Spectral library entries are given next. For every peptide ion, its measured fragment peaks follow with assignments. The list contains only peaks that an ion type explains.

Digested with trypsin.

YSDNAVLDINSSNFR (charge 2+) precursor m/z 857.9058
136.0754	0.21 = imm Y
223.1078	0.05 = a2
251.1022	0.04 = b2
301.1162	0.07 = internal DNA
317.1094	0.04 = internal SDN
388.1493	0.12 = internal SDNA
463.1453	0.04 = b4-NH3
534.1823	0.08 = b5-NH3
551.2085	0.15 = b5
610.2953	0.07 = y5
633.2495	0.04 = b6-NH3
650.2779	0.04 = b6
724.3369	0.23 = y6
837.4213	0.34 = y7
952.4479	0.52 = y8
1065.5321	1.00 = y9
1164.6010	0.47 = y10
1235.6367	0.13 = y11
Reliability: confident, 99%